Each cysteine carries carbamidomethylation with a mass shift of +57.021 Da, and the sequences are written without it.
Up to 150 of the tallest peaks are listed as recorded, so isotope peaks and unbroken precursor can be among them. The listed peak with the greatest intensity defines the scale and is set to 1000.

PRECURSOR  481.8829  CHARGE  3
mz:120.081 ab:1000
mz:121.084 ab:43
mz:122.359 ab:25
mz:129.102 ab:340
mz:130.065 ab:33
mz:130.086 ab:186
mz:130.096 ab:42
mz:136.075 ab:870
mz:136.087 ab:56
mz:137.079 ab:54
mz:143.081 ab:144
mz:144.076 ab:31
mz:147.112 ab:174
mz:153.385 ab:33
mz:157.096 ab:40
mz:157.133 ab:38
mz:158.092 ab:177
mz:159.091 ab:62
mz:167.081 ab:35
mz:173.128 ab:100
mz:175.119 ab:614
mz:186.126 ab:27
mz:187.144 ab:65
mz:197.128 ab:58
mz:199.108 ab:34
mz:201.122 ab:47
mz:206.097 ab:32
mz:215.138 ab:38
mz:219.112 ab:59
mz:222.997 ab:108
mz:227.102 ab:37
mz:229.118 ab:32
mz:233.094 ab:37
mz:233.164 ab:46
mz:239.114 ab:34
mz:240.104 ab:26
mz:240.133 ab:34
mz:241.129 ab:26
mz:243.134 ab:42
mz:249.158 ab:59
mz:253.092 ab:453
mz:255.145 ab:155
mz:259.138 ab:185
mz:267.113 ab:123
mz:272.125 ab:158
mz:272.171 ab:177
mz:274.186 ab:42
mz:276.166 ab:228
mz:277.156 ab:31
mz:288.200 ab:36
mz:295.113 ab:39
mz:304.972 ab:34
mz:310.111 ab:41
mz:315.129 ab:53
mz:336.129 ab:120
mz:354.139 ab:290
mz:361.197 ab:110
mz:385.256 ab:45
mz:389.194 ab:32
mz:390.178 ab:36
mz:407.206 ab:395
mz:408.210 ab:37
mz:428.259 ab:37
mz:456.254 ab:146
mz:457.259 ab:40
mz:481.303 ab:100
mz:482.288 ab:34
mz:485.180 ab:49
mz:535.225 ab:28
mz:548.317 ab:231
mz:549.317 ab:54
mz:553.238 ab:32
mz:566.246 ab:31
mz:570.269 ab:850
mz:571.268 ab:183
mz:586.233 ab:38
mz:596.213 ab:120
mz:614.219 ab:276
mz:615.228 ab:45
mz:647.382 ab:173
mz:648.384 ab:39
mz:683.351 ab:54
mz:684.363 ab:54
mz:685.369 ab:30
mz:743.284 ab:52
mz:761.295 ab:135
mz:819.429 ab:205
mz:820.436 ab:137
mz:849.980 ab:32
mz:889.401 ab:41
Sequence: DHTMEFIYMTR, very strong, 99%
Mods: none; Error: -3.7 ppm; Explained intensity: 60%; Backbone bonds with an ion: 9 of 10; Protein: Polycomb group RING finger protein 5 (Pcgf5, Q3UK78); Neutral mass: 1442.627 Da
Fragment matches: 175.119 -> y1+; 276.166 -> y2+; 407.206 -> y3+; 570.269 -> y4+; 683.351 -> y5+; 253.092 -> b2+; 354.139 -> b3+; 485.180 -> b4+; 614.219 -> b5+; 761.295 -> b6+; 158.092 -> y1-NH3+; 259.138 -> y2-NH3+; 389.194 -> y3-H2O+; 390.178 -> y3-NH3+; 553.238 -> y4-NH3+; 336.129 -> b3-H2O+; 596.213 -> b5-H2O+; 743.284 -> b6-H2O+; 233.094 -> internal TM; 239.114 -> internal HT; 249.158 -> internal IY-CO; 267.113 -> internal YM-CO; 277.156 -> internal IY; 295.113 -> internal YM; 120.081 -> Imm-F; 136.075 -> Imm-Y; 121.084 -> Imm-F M+1; 137.079 -> Imm-Y M+1; 408.210 -> y3+ M+1; 571.268 -> y4+ M+1; 615.228 -> b5+ M+1

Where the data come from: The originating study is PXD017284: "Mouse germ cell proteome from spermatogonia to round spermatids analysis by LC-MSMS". Material from Mus musculus was analysed. For digestion, trypsin was used. Spectra were acquired by HCD fragmentation; the instrument was Q Exactive HF.